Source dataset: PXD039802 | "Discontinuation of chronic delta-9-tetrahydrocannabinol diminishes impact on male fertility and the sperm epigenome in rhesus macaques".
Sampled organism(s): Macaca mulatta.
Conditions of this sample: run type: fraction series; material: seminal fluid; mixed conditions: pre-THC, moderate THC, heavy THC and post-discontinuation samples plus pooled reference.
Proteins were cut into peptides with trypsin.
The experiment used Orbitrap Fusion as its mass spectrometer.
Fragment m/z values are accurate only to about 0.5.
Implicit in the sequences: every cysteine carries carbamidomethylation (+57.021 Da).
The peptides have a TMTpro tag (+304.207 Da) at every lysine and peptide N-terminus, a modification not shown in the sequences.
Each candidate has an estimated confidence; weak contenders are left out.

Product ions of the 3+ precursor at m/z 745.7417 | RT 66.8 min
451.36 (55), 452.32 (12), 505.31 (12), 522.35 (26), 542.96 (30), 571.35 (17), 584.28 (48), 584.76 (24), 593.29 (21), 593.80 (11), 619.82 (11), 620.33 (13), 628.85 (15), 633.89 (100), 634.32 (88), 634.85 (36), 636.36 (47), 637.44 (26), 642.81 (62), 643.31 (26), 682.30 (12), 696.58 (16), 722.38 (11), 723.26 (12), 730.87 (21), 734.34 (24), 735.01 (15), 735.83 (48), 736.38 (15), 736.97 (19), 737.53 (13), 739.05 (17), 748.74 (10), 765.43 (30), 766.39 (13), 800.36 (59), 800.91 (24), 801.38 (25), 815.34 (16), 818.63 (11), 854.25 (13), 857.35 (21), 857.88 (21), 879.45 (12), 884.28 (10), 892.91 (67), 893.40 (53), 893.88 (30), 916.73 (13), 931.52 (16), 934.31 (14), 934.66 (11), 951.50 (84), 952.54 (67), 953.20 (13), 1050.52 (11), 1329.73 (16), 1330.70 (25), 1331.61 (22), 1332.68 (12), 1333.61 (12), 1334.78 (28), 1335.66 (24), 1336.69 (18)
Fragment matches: 451.36 = y(1) +K; 522.35 = y(2) +A; 636.36 = y(3) +N; 765.43 = y(4) +E; 951.50 = y(5) +W; 1050.52 = y(6) +V; 633.89 = y(8)^2+ +DT; 818.63 = y(11)^2+ +QQL; 542.96 = b(7)^2+; 593.29 = b(8)^2+ +T; 642.81 = b(9)^2+ +V; 735.83 = b(10)^2+ +W; 800.36 = b(11)^2+ +E; 857.35 = b(12)^2+ +N; 892.91 = b(13)^2+ +A; 505.31 = y(2)-NH3; 584.28 = b(8)-H2O^2+; 452.32 = y(1) isotope; 766.39 = y(4) isotope
Best hit: ASHQQLDTVWENAK (secure)
Mods: only the fixed ones | Elemental formula: C86[13C]14H157N23[15N]4O30 | Calculated monoisotopic mass: 2234.1941 Da | Precursor error: +4.1 ppm | Explained intensity: 44% | Bond coverage: 9 of 13 | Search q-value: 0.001 | Precursor neutral mass: 2234.203 Da | Order not shown by the fragments: A1-H3, Q4-L6